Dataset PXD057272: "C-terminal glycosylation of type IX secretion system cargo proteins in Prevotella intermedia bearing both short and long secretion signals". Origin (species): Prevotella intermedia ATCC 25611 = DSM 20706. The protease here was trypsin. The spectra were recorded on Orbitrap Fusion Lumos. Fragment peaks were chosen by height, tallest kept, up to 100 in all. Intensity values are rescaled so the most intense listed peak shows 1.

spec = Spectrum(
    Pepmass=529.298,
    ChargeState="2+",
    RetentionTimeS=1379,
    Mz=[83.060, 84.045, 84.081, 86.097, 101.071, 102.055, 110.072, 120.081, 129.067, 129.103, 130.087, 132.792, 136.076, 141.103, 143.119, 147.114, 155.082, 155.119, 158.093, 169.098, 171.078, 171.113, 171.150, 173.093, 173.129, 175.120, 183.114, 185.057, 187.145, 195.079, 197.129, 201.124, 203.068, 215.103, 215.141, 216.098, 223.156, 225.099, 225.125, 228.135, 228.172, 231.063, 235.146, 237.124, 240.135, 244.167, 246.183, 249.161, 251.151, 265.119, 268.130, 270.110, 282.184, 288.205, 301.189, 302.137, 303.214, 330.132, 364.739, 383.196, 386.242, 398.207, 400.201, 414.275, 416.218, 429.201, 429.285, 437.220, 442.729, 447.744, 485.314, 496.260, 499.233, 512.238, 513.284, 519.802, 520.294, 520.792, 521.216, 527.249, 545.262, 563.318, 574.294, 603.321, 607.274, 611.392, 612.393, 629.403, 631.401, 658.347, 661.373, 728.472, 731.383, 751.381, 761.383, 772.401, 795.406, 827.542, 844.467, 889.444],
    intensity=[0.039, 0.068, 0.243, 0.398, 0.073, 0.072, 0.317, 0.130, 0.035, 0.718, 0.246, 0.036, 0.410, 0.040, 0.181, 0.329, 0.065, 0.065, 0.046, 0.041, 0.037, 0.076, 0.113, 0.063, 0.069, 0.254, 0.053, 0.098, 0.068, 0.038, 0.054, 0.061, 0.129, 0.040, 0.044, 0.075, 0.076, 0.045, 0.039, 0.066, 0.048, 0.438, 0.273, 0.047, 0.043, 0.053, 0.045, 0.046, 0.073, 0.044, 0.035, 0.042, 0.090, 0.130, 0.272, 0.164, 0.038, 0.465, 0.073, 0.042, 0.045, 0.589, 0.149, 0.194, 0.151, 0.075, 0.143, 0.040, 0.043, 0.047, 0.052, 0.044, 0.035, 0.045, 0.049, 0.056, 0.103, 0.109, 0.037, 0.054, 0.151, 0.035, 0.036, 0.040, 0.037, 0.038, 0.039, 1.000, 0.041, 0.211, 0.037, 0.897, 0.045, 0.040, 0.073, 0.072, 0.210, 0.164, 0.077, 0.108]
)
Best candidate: DDVVTVKGPK (confidence 99%)
Modified residues: none
Intensity explained: 46%
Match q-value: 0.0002
Protein match: Large ribosomal subunit protein uL6 (rplF, A0A0S3UJB1)
Residues: 21-30
Organism: Prevotella intermedia
Order not fixed by the main ion series: T5-V6
What each peak is: 84.081 (imm. K-NH3), 129.103 (y1-H2O), 130.087 (y1-NH3), 147.114 (y1), 203.068 (a2), 231.063 (b2), 244.167 (y2), 301.189 (y3), 302.137 (a3), 330.132 (b3), 364.739 (y7^2), 386.242 (int TVKG), 414.275 (y8^2), 429.201 (b4), 429.285 (y4), 512.238 (b5-H2O), 520.294 (precursor-H2O^2), 520.792 (precursor-NH3^2), 611.392 (y6-H2O), 629.403 (y6), 728.472 (y7), 827.542 (y8)
Likely also present: YVHIEGPDK, charge 2, m/z 529.27; its peaks: 400.201 (b3), 416.218 (y4), 513.284 (b4), 545.262 (y5), 658.347 (y6), 795.406 (y7)